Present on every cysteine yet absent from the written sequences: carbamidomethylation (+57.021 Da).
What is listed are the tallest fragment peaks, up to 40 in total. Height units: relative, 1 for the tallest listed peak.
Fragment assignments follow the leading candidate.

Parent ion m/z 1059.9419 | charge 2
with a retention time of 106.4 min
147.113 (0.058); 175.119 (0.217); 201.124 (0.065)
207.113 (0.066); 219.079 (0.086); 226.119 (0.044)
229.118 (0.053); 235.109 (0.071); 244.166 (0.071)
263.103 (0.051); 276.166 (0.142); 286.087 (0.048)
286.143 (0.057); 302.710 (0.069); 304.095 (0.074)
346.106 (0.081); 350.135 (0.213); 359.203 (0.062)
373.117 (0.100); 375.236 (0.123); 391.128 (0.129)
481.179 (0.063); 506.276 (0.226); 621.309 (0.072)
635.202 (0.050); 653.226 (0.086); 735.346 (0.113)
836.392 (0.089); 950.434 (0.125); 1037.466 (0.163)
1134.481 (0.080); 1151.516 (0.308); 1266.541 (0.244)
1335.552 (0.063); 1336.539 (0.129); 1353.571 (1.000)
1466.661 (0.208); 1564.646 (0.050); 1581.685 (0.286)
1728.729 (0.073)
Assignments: y1 (175.119), internal IS (201.124), internal SF-CO (207.113), internal MS (219.079), internal DI (229.118), internal SF (235.109), internal FD (263.103), y2 (276.166), b3-H2O (286.087), b3 (304.095), internal SFD (350.135), b4-H2O (373.117), y3 (375.236), b4 (391.128), internal DMSF (481.179), y4 (506.276), y5 (621.309), b6-H2O (635.202), b6 (653.226), y6 (735.346), y7 (836.392), y8 (950.434), y9 (1037.466), y10-NH3 (1134.481), y10 (1151.516), y11 (1266.541), y12-H2O (1335.552), y12-NH3 (1336.539), y12 (1353.571), y13 (1466.661), y14-NH3 (1564.646), y14 (1581.685), y15 (1728.729)
Likeliest peptide: GDMSFDISDNSNTNDMVTR, probability 99%
Modifications: none | Elemental formula: C83H131N25O36S2 | Precursor mass error: +2.9 ppm | Intensity explained: 92% | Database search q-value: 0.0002 | Source protein: Peptidase_M13_N domain-containing protein (nep-17, O45569) | Location: 128-146 | Species: Caenorhabditis elegans | Order not shown by the fragments: G1-M3

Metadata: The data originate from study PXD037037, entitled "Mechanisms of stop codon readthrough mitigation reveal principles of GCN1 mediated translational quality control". The study covers Caenorhabditis elegans and Homo sapiens. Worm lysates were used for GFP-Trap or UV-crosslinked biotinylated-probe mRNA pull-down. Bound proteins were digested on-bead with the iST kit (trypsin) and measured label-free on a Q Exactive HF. Protease: trypsin. Spectra were recorded on Q Exactive HF using HCD fragmentation.